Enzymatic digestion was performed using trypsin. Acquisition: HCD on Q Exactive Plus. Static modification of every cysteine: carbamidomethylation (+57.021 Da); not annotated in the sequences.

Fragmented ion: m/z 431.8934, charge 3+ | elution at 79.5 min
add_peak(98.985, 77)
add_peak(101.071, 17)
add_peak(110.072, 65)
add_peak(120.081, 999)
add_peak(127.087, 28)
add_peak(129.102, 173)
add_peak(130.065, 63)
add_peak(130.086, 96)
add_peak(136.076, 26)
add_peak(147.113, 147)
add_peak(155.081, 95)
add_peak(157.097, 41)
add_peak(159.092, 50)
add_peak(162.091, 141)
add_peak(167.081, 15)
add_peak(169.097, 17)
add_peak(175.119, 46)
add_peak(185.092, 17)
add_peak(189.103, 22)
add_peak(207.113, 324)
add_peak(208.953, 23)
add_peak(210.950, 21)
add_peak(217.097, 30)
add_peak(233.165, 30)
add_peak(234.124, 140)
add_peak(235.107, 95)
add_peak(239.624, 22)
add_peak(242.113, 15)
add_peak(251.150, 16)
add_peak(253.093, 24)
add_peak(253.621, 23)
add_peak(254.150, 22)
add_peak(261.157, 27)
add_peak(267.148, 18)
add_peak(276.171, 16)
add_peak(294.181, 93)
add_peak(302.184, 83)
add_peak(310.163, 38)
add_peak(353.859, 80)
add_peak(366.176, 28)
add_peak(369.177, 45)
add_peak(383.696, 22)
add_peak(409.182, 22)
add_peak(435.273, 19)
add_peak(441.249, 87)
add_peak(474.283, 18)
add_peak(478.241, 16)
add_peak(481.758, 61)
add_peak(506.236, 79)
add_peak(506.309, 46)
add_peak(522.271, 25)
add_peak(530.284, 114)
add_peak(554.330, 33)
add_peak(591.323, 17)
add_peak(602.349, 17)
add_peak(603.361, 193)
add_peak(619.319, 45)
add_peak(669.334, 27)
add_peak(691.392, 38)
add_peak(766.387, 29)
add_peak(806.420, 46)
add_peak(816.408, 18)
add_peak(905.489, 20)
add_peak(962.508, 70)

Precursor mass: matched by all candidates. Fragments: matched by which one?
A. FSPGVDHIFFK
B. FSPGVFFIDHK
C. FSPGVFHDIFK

A - FSPGVDHIFFK.

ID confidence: confident, 99%
Fragment ions: 110.07: immonium H, 120.08: immonium F, 127.09: internal PG-CO, 129.10: y1-H2O, 130.09: y1-NH3, 147.11: y1, 155.08: internal PG, 157.10: internal GV, 167.08: internal SP-H2O, 185.09: internal SP, 207.11: a2, 217.10: b2-H2O, 235.11: b2, 242.11: internal SPG, 251.15: internal HI, 253.09: internal DH, 254.15: internal PGV, 276.17: y2-H2O, 294.18: y2, 353.86: y9^3+, 366.18: internal DHI, 369.18: internal PGVD, 409.18: internal GVDH, 441.25: y3, 481.76: y8^2+, 506.24: internal PGVDH, 530.28: y9^2+, 554.33: y4, 619.32: internal PGVDHI, 691.39: y5, 806.42: y6, 905.49: y7, 962.51: y8